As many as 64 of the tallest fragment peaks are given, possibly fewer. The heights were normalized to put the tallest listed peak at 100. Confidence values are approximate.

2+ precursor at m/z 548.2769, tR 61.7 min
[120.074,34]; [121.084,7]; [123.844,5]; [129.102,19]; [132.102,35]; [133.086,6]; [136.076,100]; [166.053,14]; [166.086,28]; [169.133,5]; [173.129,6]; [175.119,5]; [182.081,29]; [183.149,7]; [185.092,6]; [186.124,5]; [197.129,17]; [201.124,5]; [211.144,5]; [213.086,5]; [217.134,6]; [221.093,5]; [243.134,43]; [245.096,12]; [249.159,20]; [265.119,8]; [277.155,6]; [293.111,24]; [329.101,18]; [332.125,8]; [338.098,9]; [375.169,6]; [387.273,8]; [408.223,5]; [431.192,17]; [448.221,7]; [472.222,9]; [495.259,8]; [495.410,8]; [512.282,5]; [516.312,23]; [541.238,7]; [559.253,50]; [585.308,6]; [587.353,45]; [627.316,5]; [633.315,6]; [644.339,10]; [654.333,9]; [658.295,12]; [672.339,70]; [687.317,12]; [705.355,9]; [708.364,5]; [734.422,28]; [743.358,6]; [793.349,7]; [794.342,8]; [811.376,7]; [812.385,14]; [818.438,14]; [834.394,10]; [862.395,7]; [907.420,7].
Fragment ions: 132.102 -> y1; 185.092 -> b2; 332.125 -> b3; 431.192 -> b4; 559.253 -> b5; 672.339 -> b6; 243.134 -> y2-H2O; 495.259 -> b5-CH4SO; 541.238 -> b5-H2O; 654.333 -> b6-H2O; 644.339 -> a6; 375.169 -> int M[Oxidation]VQ; 472.222 -> int PM[Oxidation]VQ; 585.308 -> int PM[Oxidation]VQI; 136.076 -> imm(Y)
Best candidate: SPM[Oxidation]VQIYEL
Probability: 99%
Formula: C49H78N10O16S; Matched intensity: 40%; Cleavages seen: 6 of 8; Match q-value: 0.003; Precursor neutral mass: 1094.539 Da

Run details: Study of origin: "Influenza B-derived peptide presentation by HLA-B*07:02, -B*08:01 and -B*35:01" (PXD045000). The sample originates from Homo sapiens. Sample conditions: strain: C1R.B*35:01; material: B-lymphoblastoid cells; genotype: transfected with HLA-B*35:01; treatment: uninfected; extract: HLA class I peptides immunopurified with W6/32 antibody; fraction: pool 7. Was there a digestion step? No, the peptides were measured without protease treatment. The instrument used was Q Exactive.